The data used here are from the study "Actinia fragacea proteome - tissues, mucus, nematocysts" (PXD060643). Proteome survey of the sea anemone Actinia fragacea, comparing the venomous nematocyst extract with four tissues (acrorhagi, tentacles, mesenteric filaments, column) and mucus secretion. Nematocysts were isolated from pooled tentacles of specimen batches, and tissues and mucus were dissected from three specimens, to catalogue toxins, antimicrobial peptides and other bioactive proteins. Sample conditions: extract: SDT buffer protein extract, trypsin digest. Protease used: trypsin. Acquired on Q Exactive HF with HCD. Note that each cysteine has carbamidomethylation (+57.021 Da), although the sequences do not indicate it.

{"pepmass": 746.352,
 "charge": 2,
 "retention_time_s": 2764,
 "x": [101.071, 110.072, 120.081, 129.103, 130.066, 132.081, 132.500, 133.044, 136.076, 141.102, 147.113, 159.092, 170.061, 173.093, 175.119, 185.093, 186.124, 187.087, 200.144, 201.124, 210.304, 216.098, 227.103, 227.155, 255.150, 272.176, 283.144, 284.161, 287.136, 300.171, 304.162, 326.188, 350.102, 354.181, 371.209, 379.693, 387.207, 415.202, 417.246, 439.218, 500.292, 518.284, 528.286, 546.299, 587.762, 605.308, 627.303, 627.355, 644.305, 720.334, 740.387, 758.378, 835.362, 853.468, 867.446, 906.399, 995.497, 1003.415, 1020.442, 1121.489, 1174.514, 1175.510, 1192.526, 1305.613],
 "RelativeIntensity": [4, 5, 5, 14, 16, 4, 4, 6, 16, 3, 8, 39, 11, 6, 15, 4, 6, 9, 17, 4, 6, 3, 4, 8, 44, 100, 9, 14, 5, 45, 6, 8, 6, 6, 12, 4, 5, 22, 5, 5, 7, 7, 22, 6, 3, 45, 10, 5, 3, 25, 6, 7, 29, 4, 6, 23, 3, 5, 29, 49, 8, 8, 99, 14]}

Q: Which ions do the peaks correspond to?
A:
272.18: a2
1192.53: y11
1121.49: y10
300.17: b2
605.31: y5
159.09: immonium W
835.36: y7
1020.44: y9
720.33: y6
906.40: y8
175.12: y1
1305.61: y12
371.21: b3
1175.51: y11-NH3
1174.51: y11-H2O
173.09: int AT
304.16: y2
1003.42: y9-NH3
417.25: y3
287.14: y2-NH3
216.10: int TN
644.31: y12-H2O^2+
587.76: y11-H2O^2+

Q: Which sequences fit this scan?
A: WLATNADDGMIER [very strong]

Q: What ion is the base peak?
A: The ion a2 gives the peak at m/z 272.176; it corresponds to the first 2 residues (WL), charge 1+, minus CO.

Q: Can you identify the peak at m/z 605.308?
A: That peak, m/z 605.308, is y5: the last 5 residues (GMIER), charge 1+.

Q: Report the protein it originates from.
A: Uncharacterized protein LOC116306425 isoform X1 (LOC116306425, A0A6P8IYU9, Actinia tenebrosa), residues 387 to 399; it is shared, with other genes numbering 1.

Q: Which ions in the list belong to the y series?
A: y1, y2, y3, y5, y6, y7, y8, y9, y10, y11 and y12.